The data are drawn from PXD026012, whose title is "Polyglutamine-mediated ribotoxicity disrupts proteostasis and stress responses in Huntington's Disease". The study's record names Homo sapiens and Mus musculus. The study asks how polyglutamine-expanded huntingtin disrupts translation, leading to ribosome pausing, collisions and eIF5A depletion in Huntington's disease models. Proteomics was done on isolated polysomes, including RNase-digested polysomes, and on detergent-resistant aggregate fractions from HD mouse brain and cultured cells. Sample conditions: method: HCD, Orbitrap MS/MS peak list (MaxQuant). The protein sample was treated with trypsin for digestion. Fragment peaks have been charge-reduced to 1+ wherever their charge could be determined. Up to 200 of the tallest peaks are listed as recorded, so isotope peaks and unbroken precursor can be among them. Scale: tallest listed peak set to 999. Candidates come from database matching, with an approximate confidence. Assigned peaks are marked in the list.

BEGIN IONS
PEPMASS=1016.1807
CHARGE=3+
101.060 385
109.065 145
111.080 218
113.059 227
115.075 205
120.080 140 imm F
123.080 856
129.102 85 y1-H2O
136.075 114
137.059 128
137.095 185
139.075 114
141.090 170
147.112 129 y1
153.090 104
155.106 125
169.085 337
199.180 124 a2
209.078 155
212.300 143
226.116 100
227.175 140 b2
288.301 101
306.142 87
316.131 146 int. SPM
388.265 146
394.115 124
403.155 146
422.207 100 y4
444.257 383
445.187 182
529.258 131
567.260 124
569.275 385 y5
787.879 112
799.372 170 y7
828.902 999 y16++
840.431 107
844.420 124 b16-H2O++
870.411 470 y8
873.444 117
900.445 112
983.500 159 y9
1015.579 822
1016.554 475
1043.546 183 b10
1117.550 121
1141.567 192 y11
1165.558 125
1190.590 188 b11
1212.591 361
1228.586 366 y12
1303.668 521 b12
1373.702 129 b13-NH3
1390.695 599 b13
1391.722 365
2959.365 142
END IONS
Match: ILGEDSSKNVFLSPMSISSALAMVFM[Oxidation]GAK
Confidence: probable, 90%
Modified residues: oxidation on M26 | Chemical formula: C134H220N32O42S3 | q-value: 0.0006 | Measured neutral mass: 3045.520 Da